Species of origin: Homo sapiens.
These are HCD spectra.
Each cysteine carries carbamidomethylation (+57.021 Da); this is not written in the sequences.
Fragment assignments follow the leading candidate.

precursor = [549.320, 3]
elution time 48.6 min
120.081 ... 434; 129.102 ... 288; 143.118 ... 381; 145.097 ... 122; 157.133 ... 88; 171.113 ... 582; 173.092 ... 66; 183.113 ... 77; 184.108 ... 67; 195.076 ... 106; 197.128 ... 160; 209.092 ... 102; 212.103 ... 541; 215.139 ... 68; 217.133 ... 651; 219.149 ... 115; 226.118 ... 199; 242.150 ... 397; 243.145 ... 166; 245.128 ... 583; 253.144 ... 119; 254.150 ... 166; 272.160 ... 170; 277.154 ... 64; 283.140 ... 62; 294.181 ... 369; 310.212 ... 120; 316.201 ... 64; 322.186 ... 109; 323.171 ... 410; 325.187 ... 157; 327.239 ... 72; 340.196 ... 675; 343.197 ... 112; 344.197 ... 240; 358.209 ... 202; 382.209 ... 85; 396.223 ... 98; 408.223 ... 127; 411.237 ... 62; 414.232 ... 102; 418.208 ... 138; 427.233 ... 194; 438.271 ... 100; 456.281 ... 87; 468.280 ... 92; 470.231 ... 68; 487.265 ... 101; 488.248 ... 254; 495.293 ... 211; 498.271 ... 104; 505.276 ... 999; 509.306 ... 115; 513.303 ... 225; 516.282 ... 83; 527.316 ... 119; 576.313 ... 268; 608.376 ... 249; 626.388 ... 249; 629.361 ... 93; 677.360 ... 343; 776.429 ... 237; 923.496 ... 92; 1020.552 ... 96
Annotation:
* 120.081 = imm(F)
* 143.118 = a2
* 145.097 = int. TA-28
* 171.113 = b2
* 173.092 = int. TA
* 184.108 = int. PN-28
* 197.128 = int. LT-18
* 212.103 = int. PN
* 215.139 = int. LT
* 217.133 = int. PF-28
* 242.150 = b3
* 243.145 = int. NK
* 245.128 = int. PF
* 253.144 = y4^2
* 254.150 = int. LTG-18
* 272.160 = int. LTG
* 277.154 = y2-17
* 283.140 = int. APN
* 294.181 = y2
* 340.196 = int. PNK
* 343.197 = int. ALTG
* 344.197 = int. PFV
* 408.223 = y3
* 411.237 = int. APNK
* 438.271 = b5-18
* 456.281 = b5
* 487.265 = y4-18
* 488.248 = y4-17
* 495.293 = b6-18
* 505.276 = y4
* 513.303 = b6
* 516.282 = int. PFVTA
* 576.313 = y5
* 608.376 = b7-18
* 626.388 = b7
* 677.360 = y6
* 776.429 = y7
* 923.496 = y8
* 1020.552 = y9
Peptide call: VAALTGLPFVTAPNKF
Conf.: 0.90
Lower-ranked matches: none
Modifications: none; Calculated mass: 1644.9239 Da; Bond coverage: 12 of 15; Species: Homo sapiens; Observed mass: 1644.938 Da; Order not shown by the fragments: V1-A2, L4-T5, K15-F16